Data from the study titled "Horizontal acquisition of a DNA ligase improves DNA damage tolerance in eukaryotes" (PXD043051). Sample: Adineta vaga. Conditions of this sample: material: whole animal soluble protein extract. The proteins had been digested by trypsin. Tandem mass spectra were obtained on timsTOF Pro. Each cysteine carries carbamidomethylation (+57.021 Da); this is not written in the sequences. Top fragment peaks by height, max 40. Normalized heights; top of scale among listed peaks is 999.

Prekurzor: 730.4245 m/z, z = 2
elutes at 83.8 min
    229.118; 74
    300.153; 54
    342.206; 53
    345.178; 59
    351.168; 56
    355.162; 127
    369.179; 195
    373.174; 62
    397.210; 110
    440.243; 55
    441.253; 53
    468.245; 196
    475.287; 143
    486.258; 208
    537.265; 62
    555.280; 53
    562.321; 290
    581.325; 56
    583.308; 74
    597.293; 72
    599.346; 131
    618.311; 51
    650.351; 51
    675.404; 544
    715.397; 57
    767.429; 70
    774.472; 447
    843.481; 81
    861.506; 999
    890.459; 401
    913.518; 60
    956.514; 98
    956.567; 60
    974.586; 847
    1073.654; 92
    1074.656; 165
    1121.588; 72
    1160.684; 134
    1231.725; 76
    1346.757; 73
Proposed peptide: IDASVLSVISSQLK, 0.99
Formula: C64H114N16O22 | Theoretical neutral mass: 1458.8294 Da | Error: +3.5 ppm | Explained intensity: 74% | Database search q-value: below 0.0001 | Observed mass: 1458.834 Da
What each peak is:
- b2, 229.118
- b3, 300.153
- b4-H2O, 369.179
- int. DASV, 373.174
- b5-H2O, 468.245
- y4, 475.287
- b5, 486.258
- y5, 562.321
- b6-H2O, 581.325
- b6, 599.346
- y6, 675.404
- b8-H2O, 767.429
- y7, 774.472
- y8-H2O, 843.481
- y8, 861.506
- y9-H2O, 956.567
- y9, 974.586
- y10, 1073.654
- y11, 1160.684
- y12, 1231.725
- y13, 1346.757